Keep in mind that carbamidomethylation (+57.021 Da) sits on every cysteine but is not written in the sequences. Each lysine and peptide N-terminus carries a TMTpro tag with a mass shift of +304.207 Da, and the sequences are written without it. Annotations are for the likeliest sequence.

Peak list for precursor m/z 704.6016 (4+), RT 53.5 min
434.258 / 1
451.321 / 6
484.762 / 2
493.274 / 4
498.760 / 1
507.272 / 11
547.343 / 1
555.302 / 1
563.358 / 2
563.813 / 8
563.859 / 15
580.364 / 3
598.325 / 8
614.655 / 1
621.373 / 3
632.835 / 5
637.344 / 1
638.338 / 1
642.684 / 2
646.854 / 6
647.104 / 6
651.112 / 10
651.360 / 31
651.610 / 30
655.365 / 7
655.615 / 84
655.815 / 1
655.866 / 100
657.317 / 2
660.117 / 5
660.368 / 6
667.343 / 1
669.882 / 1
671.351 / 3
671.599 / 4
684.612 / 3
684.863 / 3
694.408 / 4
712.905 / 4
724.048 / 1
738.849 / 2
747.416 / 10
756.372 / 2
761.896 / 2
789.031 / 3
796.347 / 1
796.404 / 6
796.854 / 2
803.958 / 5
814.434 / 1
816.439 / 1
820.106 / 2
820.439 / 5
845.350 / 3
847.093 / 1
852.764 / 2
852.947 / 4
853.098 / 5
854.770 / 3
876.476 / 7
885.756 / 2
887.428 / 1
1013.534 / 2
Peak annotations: y_1+ +K = 451.321; y_2+ +E = 580.364; y_3+ +N = 694.408; y_4++ +K = 563.859; y_5++ +D = 621.373; y_7++ +S[Phospho]N = 761.896; b_1+ +E = 434.258; b_2+ +I = 547.343; b_5+ +TNN = 876.476; b_6+ +H = 1013.534; b_6++ = 507.272; b_7++ +L = 563.813; b_11++ = 845.350; b_14+++ +KNE = 789.031; y_6-NH3++ = 669.882; y_7-H3PO4++ = 712.905; y_8-H3PO4++ = 796.404; y_9-H3PO4++ = 852.947; b_6-NH3++ = 498.760; b_7-NH3++ = 555.302; b_8-H3PO4++ = 598.325; b_10-H3PO4++ = 738.849
Candidates, best first:
1. EITNNHLS[Phospho]S[Phospho]NDKNEK (confident)
PTMs: phosphorylation on S8 and phosphorylation on S9; Monoisotopic mass: 2814.3772 Da; Mass error: +0.0 ppm; Intensity explained: 20%; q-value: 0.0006; Organism: Plasmodium falciparum; Order not shown by the fragments: T3-N5, S9-N10

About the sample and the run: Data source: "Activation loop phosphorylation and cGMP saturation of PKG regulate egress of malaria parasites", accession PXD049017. Source species: Plasmodium falciparum 3D7. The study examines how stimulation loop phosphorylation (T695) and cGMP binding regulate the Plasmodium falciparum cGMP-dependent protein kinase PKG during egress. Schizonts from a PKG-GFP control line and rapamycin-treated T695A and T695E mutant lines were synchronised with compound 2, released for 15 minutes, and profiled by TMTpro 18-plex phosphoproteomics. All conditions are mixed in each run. Sample conditions: strain: 3D7; material: schizonts; treatment: compound 2 for 2 h then washout for 15 min; extract: phosphopeptides (SMOAC TiO2 and Fe-NTA), high pH reversed-phase fraction; tmt mix: PKG-GFP control, pkg T695A and pkg T695E lines (rapamycin treated), 3 biological x 2 technical replicates; fraction: 4. The sample was digested using trypsin. The instrument in this experiment was Orbitrap Eclipse; ions were fragmented by CID.